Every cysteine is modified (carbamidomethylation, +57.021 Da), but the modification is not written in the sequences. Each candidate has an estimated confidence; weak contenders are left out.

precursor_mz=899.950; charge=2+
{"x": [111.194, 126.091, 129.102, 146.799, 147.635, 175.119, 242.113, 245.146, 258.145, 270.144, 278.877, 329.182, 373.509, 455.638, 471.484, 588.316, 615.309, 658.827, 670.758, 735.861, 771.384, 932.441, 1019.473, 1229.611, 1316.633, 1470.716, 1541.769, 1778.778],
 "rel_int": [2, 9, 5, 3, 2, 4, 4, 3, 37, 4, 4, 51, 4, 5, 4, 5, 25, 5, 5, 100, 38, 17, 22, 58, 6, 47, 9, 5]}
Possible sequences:
- [Acetyl]-SKAPGSPLSSEGAAGEGVR, highly likely
Mods: acetylation on the N-terminus
Protein's organism: Homo sapiens
Precursor neutral mass: 1797.885 Da
Residues the ladder does not order: S1-K2, P4-G5, P7-L8, S10-A13, A14-V18
Matched peaks: 735.861 -> y16²⁺ | 1229.611 -> y13 | 329.182 -> b3 | 1470.716 -> y16 | 771.384 -> y17²⁺ | 258.145 -> b2 | 615.309 -> y13²⁺ | 1019.473 -> y11 | 932.441 -> y10 | 1541.769 -> y17 | 1316.633 -> y14 | 658.827 -> y14²⁺ | 588.316 -> y6 | 242.113 -> internal PGS | 175.119 -> y1

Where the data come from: The biological source of the sample is Homo sapiens. The digesting enzyme was trypsin. For these spectra the fragmentation method was HCD.